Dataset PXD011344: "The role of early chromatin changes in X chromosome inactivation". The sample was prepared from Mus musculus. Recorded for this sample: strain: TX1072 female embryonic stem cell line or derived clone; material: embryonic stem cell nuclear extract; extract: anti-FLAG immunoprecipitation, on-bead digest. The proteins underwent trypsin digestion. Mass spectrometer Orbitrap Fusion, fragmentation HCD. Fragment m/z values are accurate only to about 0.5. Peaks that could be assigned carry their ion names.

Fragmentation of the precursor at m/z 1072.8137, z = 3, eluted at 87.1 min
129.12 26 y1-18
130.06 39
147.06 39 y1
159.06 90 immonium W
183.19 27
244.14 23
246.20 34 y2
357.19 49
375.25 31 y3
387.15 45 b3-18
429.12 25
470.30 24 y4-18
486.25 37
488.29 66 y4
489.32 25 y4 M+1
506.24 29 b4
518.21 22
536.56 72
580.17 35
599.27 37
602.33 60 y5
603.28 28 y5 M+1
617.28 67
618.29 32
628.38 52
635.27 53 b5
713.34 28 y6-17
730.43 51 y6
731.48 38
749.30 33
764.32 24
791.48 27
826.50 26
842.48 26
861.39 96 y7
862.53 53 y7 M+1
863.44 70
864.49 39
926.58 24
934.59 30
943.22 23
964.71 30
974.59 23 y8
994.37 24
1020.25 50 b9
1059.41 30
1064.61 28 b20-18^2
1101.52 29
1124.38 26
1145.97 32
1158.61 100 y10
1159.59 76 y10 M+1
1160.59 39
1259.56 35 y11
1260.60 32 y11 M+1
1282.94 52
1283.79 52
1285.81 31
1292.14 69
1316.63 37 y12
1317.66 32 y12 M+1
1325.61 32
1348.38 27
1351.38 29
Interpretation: MSWTEPSNSSFQDMSANGTSPIMQNLEVK
Conf.: 99%
Modified residues: none; Chemical formula: C135H210N36O49S3; Monoisotopic mass: 3215.4210 Da; Precursor error: -0.5 ppm; Backbone bonds with an ion: 14 of 28; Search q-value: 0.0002; Source protein: Rho GTPase-activating protein 11A (Arhgap11a, Q80Y19); Residues: 516-544; Precursor neutral mass: 3215.419 Da